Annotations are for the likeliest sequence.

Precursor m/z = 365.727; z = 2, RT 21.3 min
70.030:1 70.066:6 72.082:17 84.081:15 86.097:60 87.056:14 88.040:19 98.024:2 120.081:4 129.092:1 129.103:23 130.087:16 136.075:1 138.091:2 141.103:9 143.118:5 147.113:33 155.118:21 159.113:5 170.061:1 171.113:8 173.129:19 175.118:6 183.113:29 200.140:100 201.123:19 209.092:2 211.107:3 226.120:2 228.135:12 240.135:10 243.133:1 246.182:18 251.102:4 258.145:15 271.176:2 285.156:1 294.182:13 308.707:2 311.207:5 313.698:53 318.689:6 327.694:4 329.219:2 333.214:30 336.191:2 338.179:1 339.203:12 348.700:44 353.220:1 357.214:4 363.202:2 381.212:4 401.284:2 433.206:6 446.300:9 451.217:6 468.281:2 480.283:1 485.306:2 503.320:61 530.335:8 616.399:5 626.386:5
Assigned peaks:
- 147.113: y1 +K
- 246.182: y2 +V
- 333.214: y3 +S
- 446.300: y4 +L
- 503.320: y5 +G
- 616.399: y6 +L
- 308.707: y6^2+
- 228.135: b2 +NL
- 285.156: b3 +G
- 129.103: y1-18
- 130.087: y1-17
- 485.306: y5-18
- 211.107: b2-17
- 381.212: b4-17
- 87.056: a1
- 200.140: a2
- 357.214: prec-17^2+
- 143.118: internal LG-28
- 171.113: internal LG
- 173.129: internal LS-28
- 183.113: internal LS-18
- 201.123: internal LS
- 240.135: internal GLS-18
- 258.145: internal GLS
- 72.082: imm V
- 84.081: imm K-17
- 86.097: imm L/I
Top hit: NLGLSVK
Posterior probability: 99%
Chemical formula: C32H59N9O10
Calculated monoisotopic mass: 729.4385 Da
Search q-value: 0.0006
Protein match: Plasma membrane ATPase (BJF96_g5017, A0A2J8C3N6)
Residues: 554-560
Measured neutral mass: 729.439 Da

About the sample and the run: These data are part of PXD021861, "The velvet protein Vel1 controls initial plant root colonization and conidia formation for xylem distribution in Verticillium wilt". The sample was obtained from Verticillium dahliae JR2. Sample conditions: strain: JR2; material: vegetative mycelium; medium: potato dextrose medium; time: 72 h growth; extract: GFP-Trap affinity pull-down eluate. Peptides were generated by digestion with trypsin. Note that the data were acquired on Q Exactive HF with HCD fragmentation.